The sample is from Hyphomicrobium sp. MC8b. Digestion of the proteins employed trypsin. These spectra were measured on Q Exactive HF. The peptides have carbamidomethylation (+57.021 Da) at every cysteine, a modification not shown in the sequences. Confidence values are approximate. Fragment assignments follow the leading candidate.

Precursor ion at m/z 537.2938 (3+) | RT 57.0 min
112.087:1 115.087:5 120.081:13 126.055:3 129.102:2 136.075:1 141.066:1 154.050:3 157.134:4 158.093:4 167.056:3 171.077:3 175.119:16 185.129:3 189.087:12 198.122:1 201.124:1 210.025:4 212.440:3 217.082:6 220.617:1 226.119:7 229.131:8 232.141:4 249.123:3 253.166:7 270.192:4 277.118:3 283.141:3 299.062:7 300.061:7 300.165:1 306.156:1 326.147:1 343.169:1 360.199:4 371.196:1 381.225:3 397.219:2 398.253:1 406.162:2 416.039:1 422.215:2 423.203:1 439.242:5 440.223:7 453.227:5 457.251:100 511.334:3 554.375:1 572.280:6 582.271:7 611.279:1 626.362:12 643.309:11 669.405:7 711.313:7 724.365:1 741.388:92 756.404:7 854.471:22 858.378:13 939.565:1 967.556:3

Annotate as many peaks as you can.
* 112.087 = imm R-NH3
* 157.134 = int(LA-CO)
* 158.093 = y(1)-NH3
* 175.119 = y(1)
* 185.129 = int(LA)
* 198.122 = int(PQ-CO)
* 220.617 = y(4)-NH3²⁺
* 226.119 = int(PQ)
* 229.131 = y(4)²⁺
* 232.141 = y(2)
* 253.166 = b(2)-NH3
* 270.192 = b(2)
* 283.141 = int(PQG)
* 343.169 = y(3)-NH3
* 360.199 = y(3)
* 371.196 = b(6)²⁺
* 381.225 = b(3)-NH3
* 398.253 = b(3)
* 439.242 = y(4)-H2O
* 440.223 = y(4)-NH3
* 457.251 = y(4)
* 511.334 = b(4)
* 572.280 = y(5)
* 626.362 = b(5)
* 643.309 = y(6)
* 724.365 = b(6)-NH3
* 741.388 = b(6)
* 756.404 = y(7)
* 854.471 = b(7)
* 939.565 = a(8)
* 967.556 = b(8)

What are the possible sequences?
  LRQLDDILADPQGR - firm, 99%
Probable second peptide in the scan: SEFEEFMR (2+), giving b(2) 217.082, y(3) 453.227, y(4) 582.271, y(5) 711.313, y(6) 858.378